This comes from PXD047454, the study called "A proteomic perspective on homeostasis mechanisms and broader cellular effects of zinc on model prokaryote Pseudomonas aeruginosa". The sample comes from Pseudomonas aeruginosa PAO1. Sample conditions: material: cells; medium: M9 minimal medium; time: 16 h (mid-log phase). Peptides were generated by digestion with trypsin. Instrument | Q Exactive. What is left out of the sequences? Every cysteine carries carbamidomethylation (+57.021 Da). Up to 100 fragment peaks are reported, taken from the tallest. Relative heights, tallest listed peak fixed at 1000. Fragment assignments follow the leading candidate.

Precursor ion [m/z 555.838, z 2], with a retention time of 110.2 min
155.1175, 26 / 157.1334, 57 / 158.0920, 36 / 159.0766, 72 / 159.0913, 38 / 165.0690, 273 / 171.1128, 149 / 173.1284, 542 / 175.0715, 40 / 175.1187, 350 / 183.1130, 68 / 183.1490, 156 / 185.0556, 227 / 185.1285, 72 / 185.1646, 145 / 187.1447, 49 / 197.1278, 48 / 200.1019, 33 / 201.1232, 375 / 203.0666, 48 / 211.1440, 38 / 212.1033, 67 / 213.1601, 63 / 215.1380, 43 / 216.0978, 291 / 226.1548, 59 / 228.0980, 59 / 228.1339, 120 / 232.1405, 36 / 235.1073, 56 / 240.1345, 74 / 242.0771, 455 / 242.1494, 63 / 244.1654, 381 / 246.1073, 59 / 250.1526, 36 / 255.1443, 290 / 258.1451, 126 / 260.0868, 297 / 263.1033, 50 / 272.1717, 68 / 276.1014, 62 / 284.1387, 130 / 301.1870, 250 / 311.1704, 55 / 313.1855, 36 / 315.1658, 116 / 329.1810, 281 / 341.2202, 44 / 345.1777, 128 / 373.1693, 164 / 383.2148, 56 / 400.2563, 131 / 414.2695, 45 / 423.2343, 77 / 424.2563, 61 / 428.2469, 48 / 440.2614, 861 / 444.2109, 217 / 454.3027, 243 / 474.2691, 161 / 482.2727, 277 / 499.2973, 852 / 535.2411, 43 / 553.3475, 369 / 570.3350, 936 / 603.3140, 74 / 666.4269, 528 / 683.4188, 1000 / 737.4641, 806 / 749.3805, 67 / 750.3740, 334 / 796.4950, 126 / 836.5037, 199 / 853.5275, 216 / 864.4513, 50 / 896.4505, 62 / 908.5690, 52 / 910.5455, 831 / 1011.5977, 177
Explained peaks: 175.1187 is y1 | 499.2973 is y4 | 570.3350 is y5 | 683.4188 is y6 | 796.4950 is y7 | 853.5275 is y8 | 910.5455 is y9 | 1011.5977 is y10 | 201.1232 is b2 | 258.1451 is b3 | 315.1658 is b4 | 428.2469 is b5 | 158.0920 is y1-NH3 | 482.2727 is y4-NH3 | 836.5037 is y8-NH3 | 183.1130 is b2-H2O | 240.1345 is b3-H2O | 173.1284 is a2 | 400.2563 is a5 | 157.1334 is int. LA-CO | 159.0766 is int. TG | 171.1128 is int. GL | 183.1490 is int. PL-CO | 185.1285 is int. LA | 211.1440 is int. PL | 216.0978 is int. TGG | 228.1339 is int. LN | 329.1810 is int. TGGL | 341.2202 is int. GGLL
Proposed peptide: VTGGLLAPLNR
Probability: 90%
Modified residues: none | Monoisotopic mass: 1109.6557 Da | Cleavages seen: 8 of 10 | Protein: 3-methylmercaptopropionyl-CoA dehydrogenase (PA4199, Q9HWI2) | Precursor neutral mass: 1109.661 Da | Residues whose order the peaks leave open: P8-N10
Probable co-eluting peptide: DSGLAIIPAPR (2+), giving 203.0666 is b2 | 260.0868 is b3 | 272.1717 is y2 | 373.1693 is b4 | 440.2614 is y4 | 444.2109 is b5 | 553.3475 is y5 | 666.4269 is y6 | 737.4641 is y7